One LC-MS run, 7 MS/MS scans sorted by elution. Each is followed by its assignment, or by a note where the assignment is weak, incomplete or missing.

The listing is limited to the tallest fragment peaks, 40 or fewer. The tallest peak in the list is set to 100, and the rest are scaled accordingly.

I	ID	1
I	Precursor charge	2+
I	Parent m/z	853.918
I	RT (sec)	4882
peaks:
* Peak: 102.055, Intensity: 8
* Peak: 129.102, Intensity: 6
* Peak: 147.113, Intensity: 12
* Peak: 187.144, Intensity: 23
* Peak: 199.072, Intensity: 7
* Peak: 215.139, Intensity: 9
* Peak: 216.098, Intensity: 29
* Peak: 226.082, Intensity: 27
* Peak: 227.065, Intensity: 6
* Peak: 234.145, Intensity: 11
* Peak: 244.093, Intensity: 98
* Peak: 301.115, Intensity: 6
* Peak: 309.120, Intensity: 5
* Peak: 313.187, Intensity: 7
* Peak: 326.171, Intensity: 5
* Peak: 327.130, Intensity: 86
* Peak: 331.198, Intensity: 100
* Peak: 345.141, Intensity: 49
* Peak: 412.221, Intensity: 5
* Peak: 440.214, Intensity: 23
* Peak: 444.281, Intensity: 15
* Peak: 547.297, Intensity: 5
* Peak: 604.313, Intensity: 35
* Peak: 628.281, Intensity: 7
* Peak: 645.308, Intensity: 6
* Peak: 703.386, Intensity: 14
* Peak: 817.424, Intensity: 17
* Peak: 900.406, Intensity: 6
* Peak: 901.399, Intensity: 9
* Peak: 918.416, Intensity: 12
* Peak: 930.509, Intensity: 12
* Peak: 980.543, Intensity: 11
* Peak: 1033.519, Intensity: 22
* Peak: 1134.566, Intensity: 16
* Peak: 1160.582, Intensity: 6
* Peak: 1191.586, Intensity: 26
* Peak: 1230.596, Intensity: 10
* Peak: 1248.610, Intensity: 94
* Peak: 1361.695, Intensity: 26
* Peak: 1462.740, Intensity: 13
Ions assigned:
m/z 147.11: y1 +K
m/z 234.15: y2 +S
m/z 331.20: y3 +P
m/z 444.28: y4 +I
m/z 547.30: y5 +C
m/z 604.31: y6 +G
m/z 703.39: y7 +V
m/z 817.42: y8 +N
m/z 930.51: y9 +L
m/z 1033.52: y10 +C
m/z 1134.57: y11 +T
m/z 1191.59: y12 +G
m/z 1248.61: y13 +G
m/z 1361.70: y14 +L
m/z 1462.74: y15 +T
m/z 244.09: b2 +NE
m/z 345.14: b3 +T
m/z 129.10: y1-H2O
m/z 313.19: y3-H2O
m/z 1230.60: y13-H2O
m/z 226.08: b2-H2O
m/z 227.07: b2-NH3
m/z 327.13: b3-H2O
m/z 440.21: b4-H2O
m/z 216.10: a2
m/z 187.14: int. TL-CO
m/z 215.14: int. TL
m/z 102.06: Imm-E
Match: NETLGGTCLNVGCIPSK via the M+1 peak
Match probability: 99%
Next best: none found
Protein match: Dihydrolipoyl dehydrogenase, mitochondrial (Dld, O08749) | Measured neutral mass: 1705.821 Da (M+1 peak)

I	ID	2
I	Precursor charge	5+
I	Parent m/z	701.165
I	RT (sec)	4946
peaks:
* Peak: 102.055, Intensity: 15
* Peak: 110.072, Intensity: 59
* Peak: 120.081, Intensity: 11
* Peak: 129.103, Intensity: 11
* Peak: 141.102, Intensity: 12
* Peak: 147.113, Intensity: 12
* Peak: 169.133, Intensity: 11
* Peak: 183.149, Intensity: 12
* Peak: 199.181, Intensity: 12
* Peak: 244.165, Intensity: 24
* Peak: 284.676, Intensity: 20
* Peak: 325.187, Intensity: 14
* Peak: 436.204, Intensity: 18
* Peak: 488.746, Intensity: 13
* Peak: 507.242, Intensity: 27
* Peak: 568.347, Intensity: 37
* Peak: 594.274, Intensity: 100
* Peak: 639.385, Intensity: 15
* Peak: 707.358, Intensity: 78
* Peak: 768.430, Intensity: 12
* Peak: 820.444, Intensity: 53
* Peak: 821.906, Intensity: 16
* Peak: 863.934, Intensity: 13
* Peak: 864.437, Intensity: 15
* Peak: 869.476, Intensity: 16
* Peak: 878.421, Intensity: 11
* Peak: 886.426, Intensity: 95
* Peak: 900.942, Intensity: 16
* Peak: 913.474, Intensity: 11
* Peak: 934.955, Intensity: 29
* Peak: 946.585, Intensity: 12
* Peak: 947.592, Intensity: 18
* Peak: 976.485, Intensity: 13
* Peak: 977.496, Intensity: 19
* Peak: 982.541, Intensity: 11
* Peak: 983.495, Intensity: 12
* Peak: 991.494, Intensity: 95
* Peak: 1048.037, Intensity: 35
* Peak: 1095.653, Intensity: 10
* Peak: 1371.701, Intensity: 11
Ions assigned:
m/z 147.11: y1 +K
m/z 244.17: y2 +P
m/z 568.35: y5 +PLN
m/z 284.68: y5 2+
m/z 639.39: y6 +A
m/z 768.43: y7 +E
m/z 869.48: y8 +T
m/z 982.54: y9 +L
m/z 1095.65: y10 +L
m/z 129.10: y1-H2O
m/z 325.19: int. PLN
m/z 102.06: Imm-E
m/z 110.07: Imm-H
m/z 120.08: Imm-F
Match: IWHHTFYNELRVAPEEHPM[+15.9949]LLTEAPLNPK via the M+3 peak
Match probability: 50%
Next best: IW[+15.9949]HHTFYNELRVAPEEHPMLLTEAPLNPK via the M+3 peak 10%; IWH[+15.9949]HTFYNELRVAPEEHPMLLTEAPLNPK via the M+3 peak 5%; IWHHTFYNELRVAPEEH[+15.9949]PMLLTEAPLNPK via the M+3 peak 5%
Measured neutral mass: 3500.789 Da (M+3 peak)

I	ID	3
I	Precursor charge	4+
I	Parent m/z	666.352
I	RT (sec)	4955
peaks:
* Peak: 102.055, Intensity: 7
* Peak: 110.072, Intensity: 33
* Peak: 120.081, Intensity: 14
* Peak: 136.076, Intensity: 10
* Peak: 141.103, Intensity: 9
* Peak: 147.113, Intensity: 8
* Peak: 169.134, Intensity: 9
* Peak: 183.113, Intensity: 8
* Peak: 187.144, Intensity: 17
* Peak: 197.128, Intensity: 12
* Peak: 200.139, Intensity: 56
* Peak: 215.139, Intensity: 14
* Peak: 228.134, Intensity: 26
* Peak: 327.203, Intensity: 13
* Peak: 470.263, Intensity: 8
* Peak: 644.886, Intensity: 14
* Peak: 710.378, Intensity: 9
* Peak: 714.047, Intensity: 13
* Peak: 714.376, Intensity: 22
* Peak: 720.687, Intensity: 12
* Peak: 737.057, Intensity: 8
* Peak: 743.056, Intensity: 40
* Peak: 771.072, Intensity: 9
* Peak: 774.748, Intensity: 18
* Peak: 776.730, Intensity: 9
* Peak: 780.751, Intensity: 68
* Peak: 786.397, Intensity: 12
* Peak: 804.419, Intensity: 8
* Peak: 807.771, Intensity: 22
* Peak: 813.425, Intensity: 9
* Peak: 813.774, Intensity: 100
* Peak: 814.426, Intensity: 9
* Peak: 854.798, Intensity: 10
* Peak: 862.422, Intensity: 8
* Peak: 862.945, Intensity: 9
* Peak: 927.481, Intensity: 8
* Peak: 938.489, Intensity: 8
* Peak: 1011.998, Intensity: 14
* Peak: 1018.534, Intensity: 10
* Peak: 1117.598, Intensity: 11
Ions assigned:
m/z 147.11: y1 +K
m/z 710.38: y6
m/z 938.49: y8 +EV
m/z 714.38: b12 2+
m/z 813.43: b14 2+ +PT
m/z 927.48: b16 2+ +VE
m/z 200.14: y2-H2O
m/z 804.42: b14-H2O 2+
m/z 102.06: Imm-E
m/z 136.08: Imm-Y
Match: IW[+15.9949]AREILDSRGNPTVEVDLYTAK
Match probability: 35%
Next best: none found
Measured neutral mass: 2661.379 Da

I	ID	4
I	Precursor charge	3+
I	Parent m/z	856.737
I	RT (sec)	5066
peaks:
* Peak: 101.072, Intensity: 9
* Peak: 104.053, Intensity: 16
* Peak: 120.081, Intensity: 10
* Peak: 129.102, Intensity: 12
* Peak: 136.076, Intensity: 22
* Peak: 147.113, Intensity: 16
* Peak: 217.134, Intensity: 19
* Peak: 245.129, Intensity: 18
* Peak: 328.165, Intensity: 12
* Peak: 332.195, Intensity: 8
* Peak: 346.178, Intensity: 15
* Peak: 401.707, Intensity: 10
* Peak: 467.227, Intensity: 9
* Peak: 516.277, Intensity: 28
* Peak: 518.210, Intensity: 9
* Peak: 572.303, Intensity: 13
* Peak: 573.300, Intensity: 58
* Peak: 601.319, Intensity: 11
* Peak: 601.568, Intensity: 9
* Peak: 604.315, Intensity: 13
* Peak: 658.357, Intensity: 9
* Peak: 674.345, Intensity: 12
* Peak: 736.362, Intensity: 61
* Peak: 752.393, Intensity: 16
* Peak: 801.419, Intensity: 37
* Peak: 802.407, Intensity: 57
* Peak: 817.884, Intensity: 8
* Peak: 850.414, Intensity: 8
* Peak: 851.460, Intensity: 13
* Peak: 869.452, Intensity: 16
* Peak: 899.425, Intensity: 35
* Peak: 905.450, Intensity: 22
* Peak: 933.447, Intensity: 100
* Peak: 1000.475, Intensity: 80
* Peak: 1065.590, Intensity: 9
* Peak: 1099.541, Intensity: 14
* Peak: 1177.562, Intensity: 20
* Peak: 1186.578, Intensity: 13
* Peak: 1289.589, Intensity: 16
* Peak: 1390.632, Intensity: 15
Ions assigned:
m/z 147.11: y1 +K
m/z 332.20: y3 +GQ
m/z 516.28: y5 +PS
m/z 573.30: y6 +G
m/z 736.36: y7 +Y
m/z 899.43: y8 +Y
m/z 1000.48: y9 +T
m/z 1099.54: y10 +V
m/z 1186.58: y11 +S
m/z 1289.59: y12 +C
m/z 1390.63: y13 +T
m/z 817.88: y15 2+ +PF
m/z 674.35: b6
m/z 802.41: b7 +Q
m/z 401.71: b7 2+
m/z 933.45: b8 +M
m/z 467.23: b8 2+
m/z 1177.56: b10 +PF
m/z 129.10: y1-H2O
m/z 905.45: a8
m/z 217.13: int. PF-CO
m/z 245.13: int. PF
m/z 328.17: int. PFT-H2O
m/z 346.18: int. PFT
m/z 101.07: Imm-Q
m/z 104.05: Imm-M
m/z 120.08: Imm-F
m/z 136.08: Imm-Y
Match: TTRSDIQMPFTCSVTYYGPSGQK via the M+1 peak
Match probability: 99%
Next best: none found
Protein match: CD166 antigen (Alcam, Q61490) | Measured neutral mass: 2567.189 Da (M+1 peak)

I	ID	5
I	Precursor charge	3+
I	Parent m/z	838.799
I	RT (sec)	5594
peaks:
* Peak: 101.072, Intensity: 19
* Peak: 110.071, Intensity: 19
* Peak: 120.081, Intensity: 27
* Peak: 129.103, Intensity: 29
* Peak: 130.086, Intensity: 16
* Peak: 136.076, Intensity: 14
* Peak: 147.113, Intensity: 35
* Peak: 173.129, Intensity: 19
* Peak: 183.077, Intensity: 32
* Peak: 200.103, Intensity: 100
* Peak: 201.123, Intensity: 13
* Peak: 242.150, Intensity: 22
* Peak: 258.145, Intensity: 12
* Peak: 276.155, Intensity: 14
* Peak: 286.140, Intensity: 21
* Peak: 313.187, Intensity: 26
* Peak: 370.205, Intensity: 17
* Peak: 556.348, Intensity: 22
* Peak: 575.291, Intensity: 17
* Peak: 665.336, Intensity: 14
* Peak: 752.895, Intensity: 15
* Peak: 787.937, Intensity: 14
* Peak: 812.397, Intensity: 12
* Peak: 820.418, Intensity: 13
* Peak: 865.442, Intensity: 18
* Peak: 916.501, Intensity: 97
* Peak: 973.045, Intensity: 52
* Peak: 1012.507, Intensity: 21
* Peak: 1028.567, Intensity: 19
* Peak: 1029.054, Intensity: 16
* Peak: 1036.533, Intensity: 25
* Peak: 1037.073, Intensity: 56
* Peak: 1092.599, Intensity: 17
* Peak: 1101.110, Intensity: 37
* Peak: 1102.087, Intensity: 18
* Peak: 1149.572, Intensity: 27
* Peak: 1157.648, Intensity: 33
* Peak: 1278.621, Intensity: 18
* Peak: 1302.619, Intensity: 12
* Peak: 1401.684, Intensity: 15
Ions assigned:
m/z 147.11: y1 +K
m/z 556.35: y5
m/z 787.94: y14 2+
m/z 916.50: y17 2+ +GVT
m/z 973.05: y18 2+ +L
m/z 1037.07: y19 2+ +Q
m/z 1101.11: y20 2+ +Q
m/z 1157.65: y21 2+ +L
m/z 200.10: b2 +AQ
m/z 313.19: b3 +L
m/z 129.10: y1-H2O
m/z 130.09: y1-NH3
m/z 1028.57: y19-NH3 2+
m/z 1092.60: y20-NH3 2+
m/z 183.08: b2-NH3
m/z 173.13: int. VT-CO
m/z 201.12: int. VT
m/z 242.15: int. QL
m/z 258.15: int. GVT
m/z 101.07: Imm-Q
Match: AQLQQLGVTLSMTRTELSPAQIK via the M+1 peak
Match probability: 90%
Next best: none found
Protein match: Nuclear pore complex protein Nup54 (Nup54, Q8BTS4) | Measured neutral mass: 2513.375 Da (M+1 peak)

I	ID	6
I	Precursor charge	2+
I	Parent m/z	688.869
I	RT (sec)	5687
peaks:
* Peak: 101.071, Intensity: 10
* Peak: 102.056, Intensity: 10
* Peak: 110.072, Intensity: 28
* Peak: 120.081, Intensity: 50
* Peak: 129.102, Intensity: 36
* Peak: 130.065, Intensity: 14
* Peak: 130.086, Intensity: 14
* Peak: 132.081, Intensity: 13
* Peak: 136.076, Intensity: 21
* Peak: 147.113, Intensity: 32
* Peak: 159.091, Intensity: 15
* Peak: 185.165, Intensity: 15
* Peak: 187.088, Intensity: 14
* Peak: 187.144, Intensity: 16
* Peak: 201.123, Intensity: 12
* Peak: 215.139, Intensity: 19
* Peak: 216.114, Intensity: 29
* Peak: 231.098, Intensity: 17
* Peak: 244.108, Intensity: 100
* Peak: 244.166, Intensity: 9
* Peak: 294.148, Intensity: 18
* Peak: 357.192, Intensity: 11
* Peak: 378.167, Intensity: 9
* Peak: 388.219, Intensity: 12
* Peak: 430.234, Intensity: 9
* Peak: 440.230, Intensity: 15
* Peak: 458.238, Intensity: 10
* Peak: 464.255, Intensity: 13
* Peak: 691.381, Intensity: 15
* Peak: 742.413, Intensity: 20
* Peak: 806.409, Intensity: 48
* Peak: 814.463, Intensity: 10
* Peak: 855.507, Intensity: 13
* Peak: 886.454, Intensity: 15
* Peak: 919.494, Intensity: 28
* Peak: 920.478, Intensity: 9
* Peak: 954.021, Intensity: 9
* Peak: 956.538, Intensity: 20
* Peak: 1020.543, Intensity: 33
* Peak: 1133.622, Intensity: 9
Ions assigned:
m/z 147.11: y1 +K
m/z 294.15: y2 +M[+15.9949]
m/z 464.26: y4 +GI
m/z 691.38: y6 +NI
m/z 806.41: y7 +N[+0.9840]
m/z 919.49: y8 +I
m/z 1020.54: y9 +T
m/z 1133.62: y10 +L
m/z 244.11: b2 +GW
m/z 357.19: b3 +L
m/z 458.24: b4 +T
m/z 129.10: y1-H2O
m/z 130.09: y1-NH3
m/z 742.41: y7-CH4SO
m/z 956.54: y9-CH4SO
m/z 440.23: b4-H2O
m/z 216.11: a2
m/z 187.14: int. LT-CO
m/z 215.14: int. LT
m/z 159.09: Imm-W
Match: GWLTIN[+0.9840]NIGIM[+15.9949]K
Match probability: 95%
Next best: none found
Protein match: Dynamin-1 (Dnm1, P39053) | Measured neutral mass: 1375.723 Da

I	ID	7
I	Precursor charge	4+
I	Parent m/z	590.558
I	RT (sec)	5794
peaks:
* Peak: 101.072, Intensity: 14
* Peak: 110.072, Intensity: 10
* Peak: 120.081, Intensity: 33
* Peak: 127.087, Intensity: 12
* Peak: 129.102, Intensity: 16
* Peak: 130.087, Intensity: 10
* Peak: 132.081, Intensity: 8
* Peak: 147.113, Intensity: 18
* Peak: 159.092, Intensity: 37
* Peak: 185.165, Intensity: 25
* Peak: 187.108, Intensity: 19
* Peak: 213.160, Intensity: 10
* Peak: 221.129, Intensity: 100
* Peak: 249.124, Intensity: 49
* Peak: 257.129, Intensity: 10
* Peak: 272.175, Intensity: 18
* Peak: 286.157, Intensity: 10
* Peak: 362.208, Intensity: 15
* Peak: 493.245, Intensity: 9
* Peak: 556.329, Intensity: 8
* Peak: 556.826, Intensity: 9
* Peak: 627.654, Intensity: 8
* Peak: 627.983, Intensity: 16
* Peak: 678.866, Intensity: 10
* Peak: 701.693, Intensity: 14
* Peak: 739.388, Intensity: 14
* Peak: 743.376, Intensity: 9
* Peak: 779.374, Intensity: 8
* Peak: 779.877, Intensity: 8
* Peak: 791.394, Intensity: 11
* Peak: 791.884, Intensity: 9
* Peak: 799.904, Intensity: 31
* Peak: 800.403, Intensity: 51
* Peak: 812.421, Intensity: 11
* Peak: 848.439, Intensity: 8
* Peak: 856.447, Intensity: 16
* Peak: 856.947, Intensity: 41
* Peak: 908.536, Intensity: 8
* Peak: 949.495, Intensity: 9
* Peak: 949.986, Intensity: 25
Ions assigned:
m/z 147.11: y1 +K
m/z 493.25: y4 +SMQ
m/z 556.33: y9 2+
m/z 800.40: y13 2+
m/z 856.95: y14 2+ +I
m/z 949.99: y15 2+ +W
m/z 249.12: b2 +TF
m/z 362.21: b3 +L
m/z 129.10: y1-H2O
m/z 130.09: y1-NH3
m/z 791.39: y13-H2O 2+
m/z 791.88: y13-NH3 2+
m/z 848.44: y14-NH3 2+
m/z 221.13: a2
m/z 185.17: int. LV-CO
m/z 213.16: int. LV
m/z 286.16: int. VW
m/z 101.07: Imm-Q
m/z 110.07: Imm-H
m/z 120.08: Imm-F
m/z 159.09: Imm-W
m/z 556.83: y9 2+ isotope
Match: TFLVWIN[+0.9840]EEDHLRVISMQK
Match probability: 30%
Next best: none found
Measured neutral mass: 2358.203 Da

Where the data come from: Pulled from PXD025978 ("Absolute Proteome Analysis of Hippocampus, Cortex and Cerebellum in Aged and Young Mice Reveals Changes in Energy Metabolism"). The sample is from Mus musculus. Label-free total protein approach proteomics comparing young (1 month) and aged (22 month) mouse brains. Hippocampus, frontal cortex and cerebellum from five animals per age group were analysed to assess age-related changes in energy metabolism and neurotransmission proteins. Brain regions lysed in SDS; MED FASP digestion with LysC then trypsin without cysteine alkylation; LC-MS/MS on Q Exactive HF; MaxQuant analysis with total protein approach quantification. The protease here was trypsin. Instrument: Q Exactive HF, HCD.